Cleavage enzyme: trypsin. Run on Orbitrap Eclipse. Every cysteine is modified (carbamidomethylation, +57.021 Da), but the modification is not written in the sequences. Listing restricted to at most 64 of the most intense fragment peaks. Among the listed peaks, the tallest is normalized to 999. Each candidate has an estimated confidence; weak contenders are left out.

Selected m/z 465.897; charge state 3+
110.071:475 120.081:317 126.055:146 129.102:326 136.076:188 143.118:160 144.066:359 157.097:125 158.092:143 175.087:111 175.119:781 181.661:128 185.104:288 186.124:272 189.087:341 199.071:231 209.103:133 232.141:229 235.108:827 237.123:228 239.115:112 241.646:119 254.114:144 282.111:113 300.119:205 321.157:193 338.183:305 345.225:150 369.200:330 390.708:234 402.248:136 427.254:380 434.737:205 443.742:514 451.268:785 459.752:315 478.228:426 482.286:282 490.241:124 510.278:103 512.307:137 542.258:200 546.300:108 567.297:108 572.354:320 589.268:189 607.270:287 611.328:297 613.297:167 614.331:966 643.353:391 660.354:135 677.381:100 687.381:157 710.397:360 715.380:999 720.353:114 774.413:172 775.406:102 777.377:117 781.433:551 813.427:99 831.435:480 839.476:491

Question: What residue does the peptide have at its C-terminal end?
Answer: Arginine (R).

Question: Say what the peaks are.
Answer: y(1) +R at 175.119, y(2) +G at 232.141, y(3) +H at 369.200, y(3)++ at 185.104, y(4) +L at 482.286, y(4)++ at 241.646, y(5) +E at 611.328, y(6) +V at 710.397, y(7) +A at 781.433, y(8)++ +H at 459.752, y(9)++ +T at 510.278, y(10)++ +N at 567.297, y(1)-NH3 at 158.092, a(2) at 235.108, imm. H at 110.071, imm. F at 120.081

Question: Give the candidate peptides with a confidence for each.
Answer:
#1 DFNTHAVELHGR (almost certain)
Probably mixed in: VGSDGINIR, charge 2, m/z 465.75; its peaks: b(2) at 157.097, y(3) at 402.248, y(5) at 572.354, y(6) at 687.381, y(7) at 774.413, y(8) at 831.435